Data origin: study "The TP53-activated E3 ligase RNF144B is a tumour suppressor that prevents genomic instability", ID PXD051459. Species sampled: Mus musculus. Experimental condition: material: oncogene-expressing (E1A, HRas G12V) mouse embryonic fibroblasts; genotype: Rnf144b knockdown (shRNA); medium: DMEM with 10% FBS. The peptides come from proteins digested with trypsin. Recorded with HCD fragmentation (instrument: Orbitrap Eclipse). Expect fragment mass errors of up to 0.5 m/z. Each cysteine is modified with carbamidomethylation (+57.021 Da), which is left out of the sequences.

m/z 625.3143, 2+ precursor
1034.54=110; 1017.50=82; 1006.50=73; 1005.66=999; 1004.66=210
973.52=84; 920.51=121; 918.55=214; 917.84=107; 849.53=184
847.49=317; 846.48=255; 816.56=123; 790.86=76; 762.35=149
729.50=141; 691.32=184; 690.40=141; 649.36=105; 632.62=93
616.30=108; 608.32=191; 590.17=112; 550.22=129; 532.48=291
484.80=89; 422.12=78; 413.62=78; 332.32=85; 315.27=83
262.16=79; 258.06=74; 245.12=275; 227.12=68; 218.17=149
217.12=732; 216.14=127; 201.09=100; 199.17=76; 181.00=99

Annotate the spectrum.
| m/z | ion |
|---|---|
| 199.17 | b2-H2O |
| 217.12 | b2 |
| 422.12 | y3 |
| 550.22 | y4 |
| 616.30 | precursor-H2O++ |
| 649.36 | y5 |
| 762.35 | y6 |
| 849.53 | y7 |
| 920.51 | y8 |

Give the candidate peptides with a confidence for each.
  ESLASLVQSCR (prob. 0.99)

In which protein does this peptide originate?
Protein MIS12 homolog (Mis12, Q9CY25), residues 177 to 187.

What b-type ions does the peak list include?
b2.

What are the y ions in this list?
y3, y4, y5, y6, y7 and y8.